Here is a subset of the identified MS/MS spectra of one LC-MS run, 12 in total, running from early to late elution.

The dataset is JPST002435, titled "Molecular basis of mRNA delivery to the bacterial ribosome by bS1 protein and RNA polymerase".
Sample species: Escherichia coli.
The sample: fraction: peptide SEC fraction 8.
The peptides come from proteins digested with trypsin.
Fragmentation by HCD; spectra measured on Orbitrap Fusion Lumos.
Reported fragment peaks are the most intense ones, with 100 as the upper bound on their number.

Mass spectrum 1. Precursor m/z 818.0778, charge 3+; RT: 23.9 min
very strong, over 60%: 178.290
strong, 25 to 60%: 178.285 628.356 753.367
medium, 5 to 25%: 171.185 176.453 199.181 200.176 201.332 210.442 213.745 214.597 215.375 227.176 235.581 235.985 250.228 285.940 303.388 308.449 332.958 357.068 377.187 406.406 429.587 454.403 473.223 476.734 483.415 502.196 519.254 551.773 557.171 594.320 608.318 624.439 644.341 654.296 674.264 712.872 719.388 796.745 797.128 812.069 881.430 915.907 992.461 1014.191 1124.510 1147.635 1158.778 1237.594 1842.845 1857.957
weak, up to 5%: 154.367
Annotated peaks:
ion	m/z
y5	519.254
y7 +PH	753.367
y7(2+)	377.187
y8 +Q	881.430
y9(2+) +A	476.734
y11 +GD	1124.510
y12 +L	1237.594
y18(2+)	992.461
b2 +IL	227.176
b9(2+)	551.773
b10(2+) +L	608.318
a2	199.181
p-CH4SO(3+)	796.745
p-H2O(3+)	812.069
Interpretation: ILNKPM[Oxidation]NM[Oxidation]QLLGDAQPHTGGER (90%)

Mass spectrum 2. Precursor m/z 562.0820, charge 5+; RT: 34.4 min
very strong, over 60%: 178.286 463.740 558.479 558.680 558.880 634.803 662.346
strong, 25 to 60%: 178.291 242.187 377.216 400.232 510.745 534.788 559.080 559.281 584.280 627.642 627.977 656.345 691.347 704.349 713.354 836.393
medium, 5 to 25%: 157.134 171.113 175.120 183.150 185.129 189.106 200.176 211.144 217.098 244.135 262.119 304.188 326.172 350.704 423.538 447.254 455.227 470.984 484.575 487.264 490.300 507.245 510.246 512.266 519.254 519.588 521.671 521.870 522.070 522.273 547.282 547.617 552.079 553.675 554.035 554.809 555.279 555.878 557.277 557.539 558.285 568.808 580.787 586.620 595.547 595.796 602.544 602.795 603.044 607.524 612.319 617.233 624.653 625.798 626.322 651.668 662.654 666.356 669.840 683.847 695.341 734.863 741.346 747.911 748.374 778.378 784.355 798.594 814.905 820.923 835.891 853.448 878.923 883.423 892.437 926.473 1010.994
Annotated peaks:
ion	m/z
y1 +R	175.120
y3 +PQ	400.232
y4 +S	487.264
y4(2+)	244.135
y6 +C[Carbamidomethyl]H	784.355
y6(3+)	262.119
y7 +V	883.423
y8(2+) +H	510.745
y9(2+) +F	584.280
y10(2+) +T	634.803
y10(3+)	423.538
y11(2+) +I	691.347
y12(2+) +S	734.863
y13(2+) +S	778.378
y13(3+)	519.254
y14(2+) +D	835.891
y15(2+) +L	892.437
y16(3+) +P	627.642
y22(5+)	521.671
b8	926.473
b8(2+)	463.740
b9(2+) +P	512.266
b10(2+) +L	568.808
b11(2+) +D	626.322
b12(2+) +S	669.840
b13(2+) +S	713.354
b15(3+) +IT	547.282
y10-H2O(2+)	625.798
b8-NH3(2+)	455.227
b13-H2O(2+)	704.349
p-H2O(5+)	558.479
p-NH3(5+)	558.680
internal PL-CO	183.150
internal PL	211.144
internal PLD	326.172
y13(3+) isotope	519.588
y22(5+) isotope	521.870
y22(5+) 2nd isotope	522.070
y22(5+) 3rd isotope	522.273
b15(3+) isotope	547.617
p-NH3(5+) isotope	558.880
p-NH3(5+) 2nd isotope	559.080
p-NH3(5+) 3rd isotope	559.281
y16(3+) isotope	627.977
y14(2+) isotope	836.393
Interpretation: SDNKRPLDPLDSSITFHVC[Carbamidomethyl]HSPQR (99%)

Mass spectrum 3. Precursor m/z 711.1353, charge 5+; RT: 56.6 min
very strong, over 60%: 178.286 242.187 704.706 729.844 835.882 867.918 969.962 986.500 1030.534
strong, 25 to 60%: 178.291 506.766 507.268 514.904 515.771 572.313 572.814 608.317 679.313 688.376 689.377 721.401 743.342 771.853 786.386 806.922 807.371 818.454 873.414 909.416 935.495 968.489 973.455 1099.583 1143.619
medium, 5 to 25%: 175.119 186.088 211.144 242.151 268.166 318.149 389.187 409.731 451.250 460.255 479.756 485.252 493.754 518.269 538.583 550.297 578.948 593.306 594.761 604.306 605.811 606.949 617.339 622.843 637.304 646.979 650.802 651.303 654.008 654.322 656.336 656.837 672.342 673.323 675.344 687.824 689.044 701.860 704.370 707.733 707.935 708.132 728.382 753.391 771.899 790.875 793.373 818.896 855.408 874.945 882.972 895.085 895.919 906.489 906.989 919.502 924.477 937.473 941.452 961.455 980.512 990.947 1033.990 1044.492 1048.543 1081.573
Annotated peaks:
ion	m/z
y7	973.455
y8 +A	1044.492
y10(2+) +TQ	637.304
y12(2+) +NA	729.844
y13(2+) +L	786.386
y14(2+) +Y	867.918
y14(3+)	578.948
y15(2+) +F	941.452
y16(2+) +G	969.962
y16(3+)	646.979
y18(2+) +GA	1033.990
b9	909.416
b12(2+) +YDL	650.802
b13(2+) +G	679.313
b14(2+) +Q	743.342
b15(2+) +G	771.853
b15(3+)	514.904
b16(2+) +A	807.371
b16(3+)	538.583
b17(2+) +G	835.882
b19(2+) +FY	990.947
y16-NH3(2+)	961.455
p-NH3(5+)	707.733
internal GAG	186.088
b12(2+) isotope	651.303
p-NH3(5+) isotope	707.935
p-NH3(5+) 2nd isotope	708.132
Interpretation: GSHVADADRYDLGQGAGFYLNATQAPWNEHYK (90%)

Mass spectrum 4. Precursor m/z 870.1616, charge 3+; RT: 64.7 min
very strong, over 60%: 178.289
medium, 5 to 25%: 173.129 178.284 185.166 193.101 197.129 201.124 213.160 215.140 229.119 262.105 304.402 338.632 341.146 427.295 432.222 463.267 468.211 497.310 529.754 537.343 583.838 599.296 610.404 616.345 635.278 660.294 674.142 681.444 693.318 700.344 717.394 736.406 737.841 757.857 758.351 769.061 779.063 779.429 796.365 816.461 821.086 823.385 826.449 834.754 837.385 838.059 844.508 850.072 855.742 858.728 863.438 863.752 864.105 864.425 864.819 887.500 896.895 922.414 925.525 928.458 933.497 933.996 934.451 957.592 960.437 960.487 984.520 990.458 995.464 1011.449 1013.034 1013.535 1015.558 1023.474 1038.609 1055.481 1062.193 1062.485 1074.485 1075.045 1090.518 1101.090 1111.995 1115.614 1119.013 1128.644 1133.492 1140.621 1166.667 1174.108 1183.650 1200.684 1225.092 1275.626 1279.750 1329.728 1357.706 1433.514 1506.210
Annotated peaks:
ion	m/z
y5	610.404
y6 +A	681.444
y7 +Y	844.508
y8 +L	957.592
y10 +NE	1200.684
y11 +E	1329.728
b7	826.449
b8 +V	925.525
b8(2+)	463.267
b9 +L	1038.609
b10 +Q	1166.667
b10(2+)	583.838
b11 +I	1279.750
y10-NH3	1183.650
Interpretation: RLQINSNVLQIENELYAPIRPK (90%)

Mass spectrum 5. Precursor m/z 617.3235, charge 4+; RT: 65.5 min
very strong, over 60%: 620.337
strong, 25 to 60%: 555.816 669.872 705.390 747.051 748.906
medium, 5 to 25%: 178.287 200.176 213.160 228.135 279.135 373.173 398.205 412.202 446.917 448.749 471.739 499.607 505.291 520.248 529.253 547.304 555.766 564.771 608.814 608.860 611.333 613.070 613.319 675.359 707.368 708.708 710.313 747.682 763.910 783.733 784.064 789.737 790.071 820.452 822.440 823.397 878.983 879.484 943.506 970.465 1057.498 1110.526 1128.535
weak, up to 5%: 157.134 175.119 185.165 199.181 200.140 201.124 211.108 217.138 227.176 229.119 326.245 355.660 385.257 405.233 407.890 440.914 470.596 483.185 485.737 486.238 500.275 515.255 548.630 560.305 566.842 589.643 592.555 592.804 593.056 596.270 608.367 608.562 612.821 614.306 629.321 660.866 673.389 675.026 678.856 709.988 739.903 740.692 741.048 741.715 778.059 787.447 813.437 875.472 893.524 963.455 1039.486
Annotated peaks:
ion	m/z
y1 +R	175.119
y3 +PL	385.257
y6(2+) +HMR	405.233
y7(2+) +S	448.749
y8(2+) +L	505.291
y9(2+) +T	555.816
y10(2+) +E	620.337
y11(2+) +V	669.872
y11(3+)	446.917
y12(2+) +A	705.390
y12(3+)	470.596
y13(2+) +S	748.906
y13(3+)	499.607
y14(2+) +F	822.440
y14(3+)	548.630
y15(2+) +L	878.983
y16(2+) +E	943.506
y17(3+) +H	675.026
y18(3+) +T	708.708
y19(3+) +D	747.051
y20(3+) +Q	789.737
y20(4+)	592.555
b2 +VQ	228.135
b6	710.313
b6(2+)	355.660
b7 +L	823.397
b7(2+)	412.202
b8 +F	970.465
b8(2+)	485.737
b9 +S	1057.498
b9(2+)	529.253
b10 +A	1128.535
b10(2+)	564.771
b11(2+) +V	614.306
b17(2+)	963.455
y9-NH3(2+)	547.304
y10-H2O(2+)	611.333
y11-H2O(2+)	660.866
y13-H2O(2+)	739.903
y14-H2O(2+)	813.437
b2-NH3	211.108
b9-H2O	1039.486
b9-H2O(2+)	520.248
b10-H2O	1110.526
b10-H2O(2+)	555.766
a2	200.140
p-H2O(4+)	612.821
p-NH3(4+)	613.070
internal LS	201.124
internal VE	229.119
internal DTHE	483.185
y20(4+) isotope	592.804
y20(4+) 2nd isotope	593.056
p-NH3(4+) isotope	613.319
y17(3+) isotope	675.359
y20(3+) isotope	790.071
y15(2+) isotope	879.484
Interpretation: VQDTHELFSAVETLSHMRPLR (99%)

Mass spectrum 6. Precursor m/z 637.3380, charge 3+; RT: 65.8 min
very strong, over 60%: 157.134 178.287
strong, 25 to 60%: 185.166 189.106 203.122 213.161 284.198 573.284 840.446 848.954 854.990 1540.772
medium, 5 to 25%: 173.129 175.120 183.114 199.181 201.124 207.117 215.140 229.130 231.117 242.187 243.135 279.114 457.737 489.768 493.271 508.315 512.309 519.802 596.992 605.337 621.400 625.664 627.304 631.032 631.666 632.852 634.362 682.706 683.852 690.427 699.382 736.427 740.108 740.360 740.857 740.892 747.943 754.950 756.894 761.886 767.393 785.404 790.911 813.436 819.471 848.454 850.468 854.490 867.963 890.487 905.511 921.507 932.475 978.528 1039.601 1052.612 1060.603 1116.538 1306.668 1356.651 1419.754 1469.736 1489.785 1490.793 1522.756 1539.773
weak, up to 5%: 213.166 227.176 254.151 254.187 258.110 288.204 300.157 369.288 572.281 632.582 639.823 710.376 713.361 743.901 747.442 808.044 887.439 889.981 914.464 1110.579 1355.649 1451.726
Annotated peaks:
ion	m/z
y4	508.315
y5 +L	621.400
y6 +D	736.427
y7 +N	850.468
y8 +A	921.507
y9 +G	978.528
y9(2+)	489.768
y14	1539.773
b2 +EL	243.135
b7	785.404
b8 +F	932.475
y2-H2O	242.187
y14-NH3	1522.756
b6-H2O	710.376
b7-H2O	767.393
b8-H2O	914.464
b8-H2O(2+)	457.737
a2	215.140
p-NH3(3+)	631.666
Interpretation: ELKEEVGFGANDLTFLK (90%)

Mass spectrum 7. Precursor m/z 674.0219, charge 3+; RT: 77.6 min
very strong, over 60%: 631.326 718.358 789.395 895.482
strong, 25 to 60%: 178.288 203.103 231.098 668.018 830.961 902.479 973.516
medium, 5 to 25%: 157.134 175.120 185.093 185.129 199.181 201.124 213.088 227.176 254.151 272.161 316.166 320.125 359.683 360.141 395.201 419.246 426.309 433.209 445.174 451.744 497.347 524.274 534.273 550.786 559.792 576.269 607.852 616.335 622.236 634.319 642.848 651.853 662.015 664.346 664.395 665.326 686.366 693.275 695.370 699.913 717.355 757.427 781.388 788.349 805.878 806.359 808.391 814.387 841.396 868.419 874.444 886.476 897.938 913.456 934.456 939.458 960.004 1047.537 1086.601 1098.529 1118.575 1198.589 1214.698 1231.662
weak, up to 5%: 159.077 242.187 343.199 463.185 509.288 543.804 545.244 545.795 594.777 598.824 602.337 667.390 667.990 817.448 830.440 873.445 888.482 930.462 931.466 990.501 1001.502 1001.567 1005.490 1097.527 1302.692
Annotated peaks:
ion	m/z
y1 +R	175.120
y3 +MI	419.246
y4 +D	534.273
y5 +P	631.326
y5(2+)	316.166
y6 +S	718.358
y6(2+)	359.683
y7 +A	789.395
y7(2+)	395.201
y8 +L	902.479
y8(2+)	451.744
y9 +A	973.516
y10 +I	1086.601
y10(2+)	543.804
y11 +K	1214.698
y11(2+)	607.852
y12(2+) +I	664.395
y13(2+) +A	699.913
y14(2+) +D	757.427
y15(2+) +F	830.961
y16(2+) +E	895.482
y17(2+) +E	960.004
b2 +TE	231.098
b3 +E	360.141
b5 +FD	622.236
b6 +A	693.275
b7 +I	806.359
b8 +K	934.456
b9 +I	1047.537
b9(2+)	524.274
b10 +A	1118.575
b10(2+)	559.792
b11 +L	1231.662
b11(2+)	616.335
b12 +A	1302.692
b12(2+)	651.853
b13(2+) +S	695.370
y16-H2O(2+)	886.476
b2-H2O	213.088
b7-H2O	788.349
b10-H2O(2+)	550.786
b12-H2O(2+)	642.848
b13-H2O(2+)	686.366
a2	203.103
p-H2O(3+)	668.018
internal AI-CO	157.134
internal AS	159.077
internal SP	185.093
internal AI	185.129
internal IK	242.187
internal LAS-H2O	254.151
internal LAS	272.161
internal ALAS	343.199
internal AIKI	426.309
internal EFDA	463.185
Interpretation: TEEFDAIKIALASPDMIR (99%)

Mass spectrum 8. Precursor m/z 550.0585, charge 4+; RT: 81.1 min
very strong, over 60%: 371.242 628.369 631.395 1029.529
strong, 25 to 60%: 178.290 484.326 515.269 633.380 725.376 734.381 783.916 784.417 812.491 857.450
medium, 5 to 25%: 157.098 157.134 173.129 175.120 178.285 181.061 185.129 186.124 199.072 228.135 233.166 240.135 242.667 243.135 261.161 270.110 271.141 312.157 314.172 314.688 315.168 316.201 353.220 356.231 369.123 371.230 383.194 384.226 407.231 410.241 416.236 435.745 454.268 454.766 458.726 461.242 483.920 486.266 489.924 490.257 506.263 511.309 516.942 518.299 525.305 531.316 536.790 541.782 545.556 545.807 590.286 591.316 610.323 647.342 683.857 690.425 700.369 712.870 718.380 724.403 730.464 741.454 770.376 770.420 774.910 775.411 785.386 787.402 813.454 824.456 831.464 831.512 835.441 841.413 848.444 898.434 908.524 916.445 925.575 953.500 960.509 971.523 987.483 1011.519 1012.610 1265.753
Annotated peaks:
ion	m/z
y1 +R	175.120
y3 +PV	371.242
y3(2+)	186.124
y4 +L	484.326
y4(2+)	242.667
y5 +F	631.395
y5(2+)	316.201
y6 +V	730.464
y7 +T	831.512
b3 +KAD	315.168
b5 +LY	591.316
b11(2+)	610.323
b12(2+) +F	683.857
b13(2+) +T	734.381
b13(3+)	489.924
b14(2+) +V	783.916
b15(2+) +F	857.450
b4-H2O	410.241
b13-H2O(2+)	725.376
b14-H2O(2+)	774.910
b15-H2O(2+)	848.444
p-H2O(4+)	545.556
p-NH3(4+)	545.807
internal YDKV	506.263
b13(3+) isotope	490.257
b14-H2O(2+) isotope	775.411
b14(2+) isotope	784.417
Interpretation: KADLYDKVSQAFTVFLPVR (99%)
Probably co-isolated: GVNLPGVSIALPALAEK (3+), giving b2 157.098, b3 271.141, b4 384.226, y5 531.316, y6 628.369, b8 724.403, y7 741.454, y8 812.491, b10 908.524, y9 925.575, y10 1012.610, y13 1265.753

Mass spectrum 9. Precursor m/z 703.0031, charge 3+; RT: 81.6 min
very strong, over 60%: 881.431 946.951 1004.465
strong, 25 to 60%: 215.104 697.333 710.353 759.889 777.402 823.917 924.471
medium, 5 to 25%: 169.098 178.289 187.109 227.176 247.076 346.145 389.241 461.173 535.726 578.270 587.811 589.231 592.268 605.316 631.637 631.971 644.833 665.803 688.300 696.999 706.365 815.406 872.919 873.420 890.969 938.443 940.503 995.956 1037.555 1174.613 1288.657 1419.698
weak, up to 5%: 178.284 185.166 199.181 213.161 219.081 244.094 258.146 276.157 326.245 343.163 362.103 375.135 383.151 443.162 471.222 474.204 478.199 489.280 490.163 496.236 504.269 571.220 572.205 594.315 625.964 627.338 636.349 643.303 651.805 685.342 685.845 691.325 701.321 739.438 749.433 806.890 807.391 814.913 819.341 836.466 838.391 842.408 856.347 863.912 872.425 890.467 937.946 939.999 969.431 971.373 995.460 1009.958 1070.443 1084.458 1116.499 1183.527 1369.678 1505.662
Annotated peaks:
ion	m/z
y2 +EK	276.157
y3 +L	389.241
y4 +D	504.269
y5 +T	605.316
y6 +T	706.365
y7 +A	777.402
y8 +F	924.471
y9 +L	1037.555
y10 +H	1174.613
y10(2+)	587.811
y11 +N	1288.657
y11(2+)	644.833
y12 +M	1419.698
y12(2+)	710.353
y13(2+) +V	759.889
y14(2+) +Q	823.917
y15(2+) +D	881.431
y16(2+) +M	946.951
y16(3+)	631.637
y17(2+) +D	1004.465
b2 +VD	215.104
b3 +M	346.145
b4 +D	461.173
b5 +Q	589.231
b6 +V	688.300
b7 +M	819.341
b9 +NH	1070.443
b9(2+)	535.726
b10 +L	1183.527
b10(2+)	592.268
b11(2+) +F	665.803
b12(2+) +A	701.321
y2-H2O	258.146
y14-H2O(2+)	814.913
y14-NH3(2+)	815.406
y15-H2O(2+)	872.425
y15-NH3(2+)	872.919
y16-H2O(2+)	937.946
y16-NH3(2+)	938.443
y17-H2O(2+)	995.460
y17-NH3(2+)	995.956
b4-H2O	443.162
b5-H2O	571.220
b5-NH3	572.205
a2	187.109
p-H2O(3+)	696.999
p-NH3(3+)	697.333
internal DM-CO	219.081
internal DQ	244.094
internal DM	247.076
internal DQV	343.163
internal DMD	362.103
internal MDQ	375.135
internal MNH	383.151
internal MDQV	474.204
internal DMDQ	490.163
internal MNHL	496.236
y16(3+) isotope	631.971
y15-NH3(2+) isotope	873.420
Interpretation: VDMDQVMNHLFATTDLEK (99%)

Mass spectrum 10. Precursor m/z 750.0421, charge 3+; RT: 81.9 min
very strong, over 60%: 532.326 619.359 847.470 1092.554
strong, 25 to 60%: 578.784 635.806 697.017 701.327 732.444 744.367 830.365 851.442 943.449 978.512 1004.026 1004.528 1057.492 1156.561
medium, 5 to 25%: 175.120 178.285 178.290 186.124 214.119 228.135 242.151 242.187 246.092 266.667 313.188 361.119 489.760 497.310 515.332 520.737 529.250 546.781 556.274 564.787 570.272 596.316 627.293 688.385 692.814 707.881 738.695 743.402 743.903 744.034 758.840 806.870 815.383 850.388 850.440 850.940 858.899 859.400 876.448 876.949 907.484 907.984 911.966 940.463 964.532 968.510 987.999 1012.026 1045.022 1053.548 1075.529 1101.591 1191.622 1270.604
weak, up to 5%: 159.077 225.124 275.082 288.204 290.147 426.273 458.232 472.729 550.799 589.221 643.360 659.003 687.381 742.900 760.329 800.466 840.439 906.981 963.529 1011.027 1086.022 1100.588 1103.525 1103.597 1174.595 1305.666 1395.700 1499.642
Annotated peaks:
ion	m/z
y1 +R	175.120
y2 +L	288.204
y4 +PF	532.326
y4(2+)	266.667
y5 +S	619.359
y6 +L	732.444
y7 +D	847.470
y8 +M	978.512
y8(2+)	489.760
y9 +N	1092.554
y9(2+)	546.781
y10 +V	1191.622
y10(2+)	596.316
y11 +N	1305.666
b5	589.221
b8 +GLA	830.365
b9 +L	943.449
b10 +N	1057.492
b10(2+)	529.250
b11 +V	1156.561
b11(2+)	578.784
b12 +N	1270.604
b12(2+)	635.806
b13(2+) +M	701.327
b14(2+) +D	758.840
b15(2+) +L	815.383
b16(2+) +S	858.899
y9-NH3	1075.529
y10-NH3	1174.595
b10-NH3(2+)	520.737
b11-NH3(2+)	570.272
b12-NH3(2+)	627.293
b13-NH3(2+)	692.814
b14-NH3	1499.642
b15-NH3(2+)	806.870
b16-NH3(2+)	850.388
p-H2O(3+)	744.034
p-NH3(3+)	744.367
internal NV-CO	186.124
internal NV	214.119
internal LN	228.135
internal GLA	242.151
internal NM	246.092
internal NMD	361.119
b16(2+) isotope	859.400
Interpretation: GC[Carbamidomethyl]SFHGLALNVNMDLSPFLR (99%)

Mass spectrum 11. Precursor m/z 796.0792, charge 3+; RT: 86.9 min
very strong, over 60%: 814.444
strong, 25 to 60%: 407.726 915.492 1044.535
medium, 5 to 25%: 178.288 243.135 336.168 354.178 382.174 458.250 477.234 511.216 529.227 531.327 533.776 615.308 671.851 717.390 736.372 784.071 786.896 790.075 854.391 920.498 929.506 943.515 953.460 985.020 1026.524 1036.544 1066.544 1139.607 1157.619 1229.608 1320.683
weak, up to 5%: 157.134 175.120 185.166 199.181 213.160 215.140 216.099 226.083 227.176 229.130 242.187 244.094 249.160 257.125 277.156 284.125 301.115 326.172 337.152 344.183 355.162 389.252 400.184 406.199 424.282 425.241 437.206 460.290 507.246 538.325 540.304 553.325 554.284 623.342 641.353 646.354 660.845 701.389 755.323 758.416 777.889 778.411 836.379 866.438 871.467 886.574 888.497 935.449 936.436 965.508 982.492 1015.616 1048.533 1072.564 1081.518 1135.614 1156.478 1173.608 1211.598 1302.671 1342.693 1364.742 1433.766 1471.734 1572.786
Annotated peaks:
ion	m/z
y1 +R	175.120
y3 +TL	389.252
y4 +A	460.290
y5 +A	531.327
y6 +D	646.354
y7 +A	717.390
y8 +P	814.444
y8(2+)	407.726
y9 +T	915.492
y9(2+)	458.250
y10 +E	1044.535
y11 +L	1157.619
y12 +Y	1320.683
y12(2+)	660.845
y13 +L	1433.766
y17(2+)	929.506
b2 +EN	244.094
b3 +G	301.115
b4 +V	400.184
b5 +E	529.227
b7 +PE	755.323
b8 +V	854.391
b9 +V	953.460
b10 +L	1066.544
b11 +Y	1229.608
b12 +L	1342.693
b13 +E	1471.734
b14 +T	1572.786
y10-H2O	1026.524
y11-H2O	1139.607
y12-H2O	1302.671
y14-NH3(2+)	758.416
y17-H2O(2+)	920.498
y18-H2O(2+)	985.020
b2-H2O	226.083
b4-H2O	382.174
b5-H2O	511.216
b8-H2O	836.379
b9-H2O	935.449
b9-NH3	936.436
b10-H2O	1048.533
b11-H2O	1211.598
a2	216.099
p-H2O(3+)	790.075
internal VL-CO	185.166
internal VL	213.160
internal TL	215.140
internal LE	243.135
internal LY-CO	249.160
internal LY	277.156
internal PAD	284.125
internal VEP	326.172
internal LET	344.183
internal PADA	355.162
internal YLE	406.199
internal PEVV	425.241
internal YLET	507.246
internal PEVVL	538.325
internal PEVVLY	701.389
Interpretation: ENGVEPEVVLYLETPADAATLR (99%)

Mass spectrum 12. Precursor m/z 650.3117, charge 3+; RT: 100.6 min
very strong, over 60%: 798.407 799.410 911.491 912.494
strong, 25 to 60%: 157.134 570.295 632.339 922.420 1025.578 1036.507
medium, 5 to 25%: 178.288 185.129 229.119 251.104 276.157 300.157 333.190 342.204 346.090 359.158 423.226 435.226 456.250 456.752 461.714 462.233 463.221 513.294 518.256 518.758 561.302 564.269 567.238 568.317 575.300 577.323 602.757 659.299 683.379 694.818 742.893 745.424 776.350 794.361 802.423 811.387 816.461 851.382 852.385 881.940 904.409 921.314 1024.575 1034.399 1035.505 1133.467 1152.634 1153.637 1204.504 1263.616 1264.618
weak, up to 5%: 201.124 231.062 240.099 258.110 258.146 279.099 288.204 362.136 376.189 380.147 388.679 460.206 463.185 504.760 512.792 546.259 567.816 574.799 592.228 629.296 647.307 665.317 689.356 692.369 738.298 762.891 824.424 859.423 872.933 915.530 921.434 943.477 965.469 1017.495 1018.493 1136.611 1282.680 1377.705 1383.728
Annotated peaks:
ion	m/z
y3 +TGR	333.190
y4 +E	462.233
y5 +V	561.302
y6 +A	632.339
y7 +L	745.424
y8 +A	816.461
y9 +V	915.530
y15(2+)	802.423
b2 +DD	231.062
b3 +D	346.090
b8	921.314
b9 +L	1034.399
b10 +V	1133.467
b11 +A	1204.504
Interpretation: DDDPSFDELVALAVETGR (90%)
Probably co-isolated: ALNYTTEQILDLFFEK (3+), giving b2 185.129, y2 276.157, y3 423.226, y4 570.295, y5 683.379, y6 798.407, y7 911.491, b8 921.434, y8 1024.575, y9 1152.634